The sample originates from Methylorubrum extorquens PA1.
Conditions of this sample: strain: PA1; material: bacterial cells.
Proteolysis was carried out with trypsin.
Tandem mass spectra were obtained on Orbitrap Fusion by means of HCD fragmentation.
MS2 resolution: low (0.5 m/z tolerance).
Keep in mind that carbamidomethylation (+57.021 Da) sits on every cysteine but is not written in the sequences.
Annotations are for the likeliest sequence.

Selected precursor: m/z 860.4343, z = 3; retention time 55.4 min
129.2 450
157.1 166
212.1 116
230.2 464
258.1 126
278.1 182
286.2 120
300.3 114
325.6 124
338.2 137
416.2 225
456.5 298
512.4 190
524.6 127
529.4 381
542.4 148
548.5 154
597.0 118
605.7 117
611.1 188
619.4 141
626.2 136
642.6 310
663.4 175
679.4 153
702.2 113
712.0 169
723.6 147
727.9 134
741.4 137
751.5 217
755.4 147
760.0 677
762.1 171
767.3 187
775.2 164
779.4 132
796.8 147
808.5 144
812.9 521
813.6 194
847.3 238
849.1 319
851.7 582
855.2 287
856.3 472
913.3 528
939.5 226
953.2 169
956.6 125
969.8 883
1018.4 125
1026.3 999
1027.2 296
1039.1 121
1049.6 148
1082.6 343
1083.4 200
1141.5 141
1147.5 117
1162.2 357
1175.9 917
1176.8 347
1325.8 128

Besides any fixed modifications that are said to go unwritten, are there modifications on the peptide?
The answer is no.

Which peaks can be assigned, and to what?
278.1 y_2, 779.4 y_6, 1141.5 y_10, 1325.8 y_12, 663.4 y_12++, 856.3 y_16++, 913.3 y_17++, 969.8 y_18++, 1026.3 y_19++, 1082.6 y_20++, 1175.9 y_21++, 230.2 b_2, 416.2 b_3, 529.4 b_4, 642.6 b_5, 956.6 b_8, 129.2 y_1-H2O, 512.4 b_4-NH3, 851.7 b_7-H2O, 775.2 b_15-H2O++

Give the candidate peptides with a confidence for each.
TKWIILNSPSNPSGAAYTRDEMK (confidence 99%)

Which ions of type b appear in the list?
b2, b3, b4, b5 and b8.